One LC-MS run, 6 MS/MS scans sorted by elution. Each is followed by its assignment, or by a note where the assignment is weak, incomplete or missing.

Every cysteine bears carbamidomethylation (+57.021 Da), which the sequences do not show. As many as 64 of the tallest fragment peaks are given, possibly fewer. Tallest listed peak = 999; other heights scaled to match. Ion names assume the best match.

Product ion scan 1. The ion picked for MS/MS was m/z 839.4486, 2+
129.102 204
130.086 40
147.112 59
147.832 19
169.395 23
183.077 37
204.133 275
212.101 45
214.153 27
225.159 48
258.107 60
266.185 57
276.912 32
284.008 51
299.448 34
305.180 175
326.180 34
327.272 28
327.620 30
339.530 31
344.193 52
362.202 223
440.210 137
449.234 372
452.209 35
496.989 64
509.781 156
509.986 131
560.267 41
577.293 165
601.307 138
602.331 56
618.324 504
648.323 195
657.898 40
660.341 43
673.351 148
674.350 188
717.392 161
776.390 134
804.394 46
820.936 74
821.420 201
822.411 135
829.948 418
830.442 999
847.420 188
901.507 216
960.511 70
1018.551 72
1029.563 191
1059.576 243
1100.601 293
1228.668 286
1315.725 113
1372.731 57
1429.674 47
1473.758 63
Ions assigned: 147.112 [y1]; 204.133 [y2]; 305.180 [y3]; 362.202 [y4]; 449.234 [y5]; 577.293 [y6]; 648.323 [y7]; 776.390 [y8]; 847.420 [y9]; 960.511 [y10]; 1059.576 [y11]; 129.102 [y1-H2O]; 130.086 [y1-NH3]; 344.193 [y4-H2O]; 560.267 [y6-NH3]; 660.341 [y13-H2O²⁺]; 266.185 [b2-H2O]; 830.442 [prec-H2O²⁺]
Interpretation: [Acetyl]-IKGYDVIAQAQSGTGK, probability 90%
Mods: acetylation on the N-terminus | Calculated monoisotopic mass: 1676.8733 Da | Precursor error: +5.5 ppm | Residues the ladder does not order: I1-D5

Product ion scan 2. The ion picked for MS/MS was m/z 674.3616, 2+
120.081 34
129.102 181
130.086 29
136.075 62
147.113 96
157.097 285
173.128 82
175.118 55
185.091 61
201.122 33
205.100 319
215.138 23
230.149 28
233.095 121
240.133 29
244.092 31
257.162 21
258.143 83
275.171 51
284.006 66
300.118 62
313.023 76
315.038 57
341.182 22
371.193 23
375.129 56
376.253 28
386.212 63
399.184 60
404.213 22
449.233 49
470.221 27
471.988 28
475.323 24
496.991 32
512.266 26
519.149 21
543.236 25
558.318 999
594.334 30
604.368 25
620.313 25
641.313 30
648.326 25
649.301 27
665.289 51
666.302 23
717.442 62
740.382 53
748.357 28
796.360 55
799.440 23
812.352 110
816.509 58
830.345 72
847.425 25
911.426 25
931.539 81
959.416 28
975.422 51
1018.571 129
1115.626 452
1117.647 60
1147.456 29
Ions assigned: 147.113 [y1]; 376.253 [y3]; 475.323 [y4]; 604.368 [y5]; 717.442 [y6]; 816.509 [y7]; 931.539 [y8]; 1018.571 [y9]; 1115.626 [y10]; 558.318 [y10²⁺]; 233.095 [b2]; 129.102 [y1-H2O]; 130.086 [y1-NH3]; 205.100 [a2]; 157.097 [internal PS-CO]; 173.128 [internal VT-CO]; 185.091 [internal PS]; 201.122 [internal VT]; 230.149 [internal TK]; 300.118 [internal PSD]; 399.184 [internal PSDV]; 512.266 [internal PSDVL]; 641.313 [internal PSDVLE]
Interpretation: TMPSDVLEVTKK, probability 99%
Mods: none | Calculated monoisotopic mass: 1346.7116 Da | Precursor error: -2.2 ppm | Protein's organism: Homo sapiens | Residues the ladder does not order: T1-M2, T10-K11

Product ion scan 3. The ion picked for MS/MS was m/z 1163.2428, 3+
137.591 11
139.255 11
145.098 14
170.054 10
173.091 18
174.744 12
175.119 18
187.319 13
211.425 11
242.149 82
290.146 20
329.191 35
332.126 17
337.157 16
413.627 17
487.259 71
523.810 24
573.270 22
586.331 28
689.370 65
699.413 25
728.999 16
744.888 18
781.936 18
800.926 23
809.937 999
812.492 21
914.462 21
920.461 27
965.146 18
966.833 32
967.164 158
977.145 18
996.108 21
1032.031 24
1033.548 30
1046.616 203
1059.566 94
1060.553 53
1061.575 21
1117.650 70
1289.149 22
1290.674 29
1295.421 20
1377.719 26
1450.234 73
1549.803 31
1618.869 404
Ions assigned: 175.119 [y1]; 329.191 [y3]; 487.259 [y5]; 586.331 [y6]; 699.413 [y7]; 812.492 [y8]; 1046.616 [y10]; 523.810 [y10²⁺]; 1117.650 [y11]; 1377.719 [y13]; 689.370 [y13²⁺]; 1618.869 [y15]; 809.937 [y15²⁺]; 744.888 [y14-NH3²⁺]; 800.926 [y15-H2O²⁺]; 242.149 [internal LQ]; 332.126 [internal MEA]
Interpretation: SCHACIGGTN[Deamidated]VRAEVQKLQMEAPHIIVGTPGR, probability 35% or SCHACIGGTNVRAEVQ[Deamidated]KLQMEAPHIIVGTPGR, probability 30% or SCHACIGGTNVRAEVQKLQ[Deamidated]MEAPHIIVGTPGR, probability 20% or SCHACIGGTNVRAEVQKLQMEAPHIIVGTPGR via the M+1 peak, probability 5%
Protein's organism: Homo sapiens

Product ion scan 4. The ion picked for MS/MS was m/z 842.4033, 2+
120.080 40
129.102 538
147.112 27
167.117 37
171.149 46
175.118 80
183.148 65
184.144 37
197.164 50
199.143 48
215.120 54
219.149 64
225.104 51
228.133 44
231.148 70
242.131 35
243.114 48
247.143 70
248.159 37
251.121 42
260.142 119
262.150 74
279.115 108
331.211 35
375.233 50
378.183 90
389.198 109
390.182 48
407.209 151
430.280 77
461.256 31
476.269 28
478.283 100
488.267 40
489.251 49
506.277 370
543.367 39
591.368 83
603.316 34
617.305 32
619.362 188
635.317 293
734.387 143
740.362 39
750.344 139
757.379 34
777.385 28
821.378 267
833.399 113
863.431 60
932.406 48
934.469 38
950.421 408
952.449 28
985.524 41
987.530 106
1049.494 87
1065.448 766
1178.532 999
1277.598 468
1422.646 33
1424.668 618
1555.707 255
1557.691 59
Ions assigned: 175.118 [y1]; 262.150 [y2]; 375.233 [y3]; 635.317 [y5]; 750.344 [y6]; 821.378 [y7]; 950.421 [y8]; 1065.448 [y9]; 1277.598 [y11]; 1424.668 [y12]; 1555.707 [y13]; 260.142 [b2]; 407.209 [b3]; 506.277 [b4]; 619.362 [b5]; 734.387 [b6]; 863.431 [b7]; 934.469 [b8]; 1049.494 [b9]; 1178.532 [b10]; 617.305 [y5-H2O]; 932.406 [y8-H2O]; 242.131 [b2-H2O]; 243.114 [b2-NH3]; 389.198 [b3-H2O]; 390.182 [b3-NH3]; 488.267 [b4-H2O]; 489.251 [b4-NH3]; 478.283 [a4]; 591.368 [a5]; 833.399 [prec-H2O²⁺]; 219.149 [internal FV-CO]; 247.143 [internal FV]; 251.121 [internal MF-CO]; 279.115 [internal MF]; 378.183 [internal MFV]; 120.080 [imm F]
Interpretation: KMFVLDEADEMLSR, probability 99%
Mods: none | Calculated monoisotopic mass: 1682.8008 Da | Precursor error: -5.2 ppm | Residues the ladder does not order: none

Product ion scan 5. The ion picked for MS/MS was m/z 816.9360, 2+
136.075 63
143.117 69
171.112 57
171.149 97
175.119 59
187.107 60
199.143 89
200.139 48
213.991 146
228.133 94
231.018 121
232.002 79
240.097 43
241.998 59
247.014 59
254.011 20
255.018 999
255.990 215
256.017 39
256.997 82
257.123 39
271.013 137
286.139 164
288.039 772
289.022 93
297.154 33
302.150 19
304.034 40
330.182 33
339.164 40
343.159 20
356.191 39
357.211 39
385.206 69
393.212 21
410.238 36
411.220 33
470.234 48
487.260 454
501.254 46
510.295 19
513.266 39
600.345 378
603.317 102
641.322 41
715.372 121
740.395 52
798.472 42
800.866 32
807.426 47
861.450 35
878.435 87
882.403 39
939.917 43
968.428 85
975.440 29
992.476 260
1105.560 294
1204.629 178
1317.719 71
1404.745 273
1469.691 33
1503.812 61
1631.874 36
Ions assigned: 175.119 [y1]; 487.260 [y4]; 600.345 [y5]; 715.372 [y6]; 878.435 [y7]; 992.476 [y8]; 1105.560 [y9]; 1204.629 [y10]; 1317.719 [y11]; 1404.745 [y12]; 1503.812 [y13]; 228.133 [b2]; 470.234 [y4-NH3]; 297.154 [b3-H2O]; 410.238 [b4-H2O]; 411.220 [b4-NH3]; 510.295 [b5-NH3]; 200.139 [a2]; 807.426 [prec-H2O²⁺]; 1631.874 [prec]; 136.075 [imm Y]
Interpretation: QVSLVINYDLPTNR via the M+1 peak, probability 90%
Mods: none | Calculated monoisotopic mass: 1630.8679 Da | Residues the ladder does not order: P11-N13

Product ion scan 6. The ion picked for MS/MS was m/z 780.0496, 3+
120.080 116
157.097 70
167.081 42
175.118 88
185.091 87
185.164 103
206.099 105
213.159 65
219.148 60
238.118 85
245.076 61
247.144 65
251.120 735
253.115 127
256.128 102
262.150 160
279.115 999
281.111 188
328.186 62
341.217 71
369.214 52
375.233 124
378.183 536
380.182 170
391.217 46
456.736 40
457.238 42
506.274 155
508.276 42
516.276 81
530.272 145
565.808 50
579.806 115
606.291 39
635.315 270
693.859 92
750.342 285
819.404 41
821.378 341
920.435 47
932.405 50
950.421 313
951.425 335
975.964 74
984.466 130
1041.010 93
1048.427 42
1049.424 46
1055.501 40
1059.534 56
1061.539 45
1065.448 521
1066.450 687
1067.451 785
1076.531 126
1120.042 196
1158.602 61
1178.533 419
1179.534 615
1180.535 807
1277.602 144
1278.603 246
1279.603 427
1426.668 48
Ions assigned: 175.118 [y1]; 262.150 [y2]; 375.233 [y3]; 506.274 [y4]; 635.315 [y5]; 750.342 [y6]; 821.378 [y7]; 950.421 [y8]; 1065.448 [y9]; 1178.533 [y10]; 1277.602 [y11]; 932.405 [y8-H2O]; 1048.427 [y9-NH3]; 328.186 [internal VLD]; 378.183 [internal MFV]; 120.080 [imm F]; 951.425 [y8 isotope]; 1049.424 [y9-NH3 isotope]; 1066.450 [y9 isotope]; 1067.451 [y9 2nd isotope]
Interpretation: [Carbamyl]-SPKWIKMFVLDEADEMLSR, probability 60% or SPK[Carbamyl]WIKMFVLDEADEMLSR, probability 15% or SPKWIK[Carbamyl]MFVLDEADEMLSR, probability 15%
Protein's organism: Homo sapiens

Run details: Sample from Homo sapiens. The method of fragmentation was HCD.